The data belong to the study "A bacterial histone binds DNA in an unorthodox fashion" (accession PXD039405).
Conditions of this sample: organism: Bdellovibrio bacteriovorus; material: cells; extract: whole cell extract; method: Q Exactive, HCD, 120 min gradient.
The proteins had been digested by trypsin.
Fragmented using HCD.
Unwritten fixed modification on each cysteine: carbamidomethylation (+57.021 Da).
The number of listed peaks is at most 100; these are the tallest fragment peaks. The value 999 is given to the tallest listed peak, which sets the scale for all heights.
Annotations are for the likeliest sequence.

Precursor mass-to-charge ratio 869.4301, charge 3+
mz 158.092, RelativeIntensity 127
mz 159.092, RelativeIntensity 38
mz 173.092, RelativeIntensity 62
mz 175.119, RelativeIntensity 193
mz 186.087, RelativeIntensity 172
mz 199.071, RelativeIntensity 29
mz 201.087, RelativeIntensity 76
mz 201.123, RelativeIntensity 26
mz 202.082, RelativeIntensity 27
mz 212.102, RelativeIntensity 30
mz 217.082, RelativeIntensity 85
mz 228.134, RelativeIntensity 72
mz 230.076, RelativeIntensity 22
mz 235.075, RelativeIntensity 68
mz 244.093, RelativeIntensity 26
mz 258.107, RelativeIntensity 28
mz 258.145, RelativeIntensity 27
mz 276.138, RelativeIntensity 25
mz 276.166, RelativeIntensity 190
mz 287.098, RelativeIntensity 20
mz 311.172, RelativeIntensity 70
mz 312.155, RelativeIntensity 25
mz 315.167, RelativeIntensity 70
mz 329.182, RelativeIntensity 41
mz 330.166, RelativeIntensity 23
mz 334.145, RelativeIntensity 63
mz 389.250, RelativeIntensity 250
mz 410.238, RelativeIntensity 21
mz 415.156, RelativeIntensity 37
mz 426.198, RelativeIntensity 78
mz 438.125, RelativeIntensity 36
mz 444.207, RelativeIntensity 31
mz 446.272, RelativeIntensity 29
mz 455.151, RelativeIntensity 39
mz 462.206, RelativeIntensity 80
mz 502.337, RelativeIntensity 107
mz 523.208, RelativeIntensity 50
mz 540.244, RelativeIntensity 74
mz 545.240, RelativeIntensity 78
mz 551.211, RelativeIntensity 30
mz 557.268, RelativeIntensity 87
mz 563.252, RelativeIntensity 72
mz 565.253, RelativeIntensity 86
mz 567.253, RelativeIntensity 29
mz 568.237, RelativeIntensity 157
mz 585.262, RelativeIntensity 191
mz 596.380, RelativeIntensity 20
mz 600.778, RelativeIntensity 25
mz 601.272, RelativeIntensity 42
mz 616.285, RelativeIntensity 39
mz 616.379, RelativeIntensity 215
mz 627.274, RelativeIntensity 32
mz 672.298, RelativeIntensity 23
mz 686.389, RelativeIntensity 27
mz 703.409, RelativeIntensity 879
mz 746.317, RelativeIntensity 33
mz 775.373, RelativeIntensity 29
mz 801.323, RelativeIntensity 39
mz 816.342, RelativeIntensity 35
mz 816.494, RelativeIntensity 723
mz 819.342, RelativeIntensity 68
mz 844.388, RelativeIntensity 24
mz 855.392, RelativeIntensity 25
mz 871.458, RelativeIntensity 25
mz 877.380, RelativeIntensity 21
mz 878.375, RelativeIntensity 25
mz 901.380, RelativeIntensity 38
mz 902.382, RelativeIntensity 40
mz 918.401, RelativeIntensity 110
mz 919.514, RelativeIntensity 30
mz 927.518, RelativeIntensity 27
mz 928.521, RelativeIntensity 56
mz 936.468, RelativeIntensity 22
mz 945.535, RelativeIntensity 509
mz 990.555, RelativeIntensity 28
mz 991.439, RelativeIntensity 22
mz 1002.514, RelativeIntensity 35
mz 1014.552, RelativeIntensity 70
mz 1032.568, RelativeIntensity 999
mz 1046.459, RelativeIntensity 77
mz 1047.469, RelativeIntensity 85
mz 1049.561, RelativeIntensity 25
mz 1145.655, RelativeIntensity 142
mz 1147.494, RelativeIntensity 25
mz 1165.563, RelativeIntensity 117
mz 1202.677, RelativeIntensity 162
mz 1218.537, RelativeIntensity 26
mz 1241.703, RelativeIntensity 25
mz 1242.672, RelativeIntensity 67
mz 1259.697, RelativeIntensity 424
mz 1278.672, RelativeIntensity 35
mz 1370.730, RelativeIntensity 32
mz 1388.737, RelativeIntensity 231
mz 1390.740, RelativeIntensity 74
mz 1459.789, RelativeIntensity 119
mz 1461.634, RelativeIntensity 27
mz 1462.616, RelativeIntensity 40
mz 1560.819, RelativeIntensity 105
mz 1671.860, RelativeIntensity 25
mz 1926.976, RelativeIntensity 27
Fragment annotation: 1032.568 y9 | 703.409 y6 | 816.494 y7 | 945.535 y8 | 1259.697 y12 | 389.250 y3 | 1388.737 y13 | 616.379 y5 | 175.119 y1 | 585.262 b6 | 276.166 y2 | 186.087 b2 | 1202.677 y11 | 568.237 b6-NH3 | 1145.655 y10 | 158.092 a2 | 1459.789 y14 | 918.401 b9 | 502.337 y4 | 1560.819 y15 | 557.268 a6 | 1047.469 b10 isotope | 217.082 int SE | 1046.459 b10 | 201.087 int AE | 228.134 int VQ | 315.167 int ISN | 1014.552 y9-H2O | 311.172 int VQT-H2O | 235.075 int SM(+15.99) | 1242.672 y12-NH3 | 334.145 int SM(+15.99)V | 173.092 int TA | 928.521 y8-NH3 | 329.182 int VQT | 902.382 b9-NH3 isotope | 801.323 b8-H2O | 455.151 b5-NH3 | 901.380 b9-NH3 | 415.156 b4 | 1002.514 y19-H2O++ | 1370.730 y13-H2O | 444.207 int EISN | 199.071 int SE-H2O | 567.253 b6-H2O | 258.107 int AEG | 1461.634 b15 | 927.518 y8-H2O | 202.082 int SN | 686.389 y6-NH3 | 258.145 int GIS | 201.123 int IS | 244.093 int EGG | 1218.537 b12 | 1147.494 b11 | 312.155 int LSE-H2O | 1671.860 y16-NH3 | 330.166 int LSE | 672.298 b7 | 230.076 int ND | 287.098 int NDG
Ranked matches:
  NANDGISM(+15.99)VQTAEGGLSEISNILTR | 0.99
Elemental formula: C106H180N32O42S; Precursor error: +1.2 ppm; Observed mass: 2605.268 Da; Stretches of unproven order: N1-A2, N3-D4, G5-I6, M8-V9